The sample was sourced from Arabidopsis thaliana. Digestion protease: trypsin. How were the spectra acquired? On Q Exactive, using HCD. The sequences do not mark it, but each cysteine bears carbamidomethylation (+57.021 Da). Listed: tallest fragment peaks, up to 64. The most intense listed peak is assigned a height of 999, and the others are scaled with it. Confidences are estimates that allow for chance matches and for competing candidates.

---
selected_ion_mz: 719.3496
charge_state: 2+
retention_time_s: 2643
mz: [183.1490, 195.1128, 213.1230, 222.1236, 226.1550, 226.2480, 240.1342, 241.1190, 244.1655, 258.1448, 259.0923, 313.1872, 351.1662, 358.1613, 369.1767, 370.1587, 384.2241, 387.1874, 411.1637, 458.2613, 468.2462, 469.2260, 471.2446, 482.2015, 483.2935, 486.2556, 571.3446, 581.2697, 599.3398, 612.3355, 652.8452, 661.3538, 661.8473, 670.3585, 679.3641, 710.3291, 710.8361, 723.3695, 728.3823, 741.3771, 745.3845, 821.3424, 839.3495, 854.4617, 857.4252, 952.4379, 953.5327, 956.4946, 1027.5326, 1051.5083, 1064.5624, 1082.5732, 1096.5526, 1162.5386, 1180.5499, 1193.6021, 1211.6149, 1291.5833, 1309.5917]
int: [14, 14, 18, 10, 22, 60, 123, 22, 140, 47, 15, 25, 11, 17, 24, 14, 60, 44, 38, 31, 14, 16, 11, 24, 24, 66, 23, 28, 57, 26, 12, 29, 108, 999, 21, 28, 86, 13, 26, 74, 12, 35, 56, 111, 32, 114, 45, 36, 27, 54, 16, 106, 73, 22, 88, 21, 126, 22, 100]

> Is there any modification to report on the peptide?
Reportable modification: yes; phosphorylation on S10.

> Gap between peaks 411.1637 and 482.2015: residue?
Observed difference: 71.0378. Matching residue: alanine (A). Residue mass: 71.0371.

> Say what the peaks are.
670.3585  precursor-H3PO4 2+
244.1655  y(2)
1211.6149  y(11)-H3PO4
240.1342  b(2)-H2O
952.4379  y(8)
854.4617  y(8)-H3PO4
1082.5732  y(10)-H3PO4
1309.5917  y(11)
1180.5499  y(10)
710.8361  precursor-NH3 2+
741.3771  y(7)-H3PO4
1096.5526  b(10)-H3PO4
486.2556  b(4)
384.2241  y(4)-H3PO4
599.3398  b(5)
839.3495  y(7)
1051.5083  y(9)
258.1448  b(2)
953.5327  y(9)-H3PO4
387.1874  b(3)
411.1637  y(3)
956.4946  b(8)
821.3424  y(7)-H2O
857.4252  b(7)
458.2613  a(4)
581.2697  y(5)
1027.5326  b(9)
612.3355  y(6)-H3PO4
728.3823  b(6)
313.1872  y(3)-H3PO4
483.2935  y(5)-H3PO4
482.2015  y(4)
369.1767  b(3)-H2O
571.3446  a(5)
1291.5833  b(11)
241.1190  b(2)-NH3
1162.5386  y(10)-H2O
226.1550  y(2)-H2O
1193.6021  b(11)-H3PO4
358.1613  int. EEV
469.2260  b(4)-NH3
259.0923  int. EE
370.1587  b(3)-NH3
468.2462  b(4)-H2O
471.2446  int. EEVI

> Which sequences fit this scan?
KEEVIEEVAS[+79.9663]PK
Est. probability: 99%

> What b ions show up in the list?
b2, b3, b4, b5, b6, b7, b8, b9 and b11.